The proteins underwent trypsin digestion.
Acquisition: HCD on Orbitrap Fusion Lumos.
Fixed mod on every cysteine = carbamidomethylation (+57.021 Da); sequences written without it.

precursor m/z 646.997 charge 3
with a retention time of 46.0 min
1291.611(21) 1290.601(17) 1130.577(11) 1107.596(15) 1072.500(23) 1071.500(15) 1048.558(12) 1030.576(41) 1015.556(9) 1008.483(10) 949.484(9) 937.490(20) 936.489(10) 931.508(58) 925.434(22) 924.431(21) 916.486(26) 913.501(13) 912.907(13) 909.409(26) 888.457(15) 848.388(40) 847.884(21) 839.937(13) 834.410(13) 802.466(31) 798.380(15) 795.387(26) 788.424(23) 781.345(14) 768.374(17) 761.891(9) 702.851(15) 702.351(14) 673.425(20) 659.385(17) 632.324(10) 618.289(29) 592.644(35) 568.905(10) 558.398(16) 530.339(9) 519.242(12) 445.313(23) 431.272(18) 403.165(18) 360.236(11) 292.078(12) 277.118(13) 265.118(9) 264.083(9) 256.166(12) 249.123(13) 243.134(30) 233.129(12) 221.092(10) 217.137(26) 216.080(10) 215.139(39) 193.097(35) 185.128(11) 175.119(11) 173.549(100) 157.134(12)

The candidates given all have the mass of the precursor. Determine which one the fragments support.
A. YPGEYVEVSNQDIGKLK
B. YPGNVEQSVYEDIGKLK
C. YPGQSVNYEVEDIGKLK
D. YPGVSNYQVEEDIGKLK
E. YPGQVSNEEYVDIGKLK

D

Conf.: 99%
Ions assigned: y8 931.51; y9 1030.58; y16 3+ 592.64; y7 802.47; b6 618.29; b8 909.41; y4 445.31; y6 673.43; y5 558.40; y16 2+ 888.46; b7 781.35; y15 2+ 839.94; y8-H2O 913.50; a2 233.13; b9 1008.48; y13 2+ 761.89
Likely also present: GYFEYIEENK/2 at m/z 646.30, with b2 221.09; y4 519.24; y5 632.32; y6 795.39; y7 924.43; y8 1071.50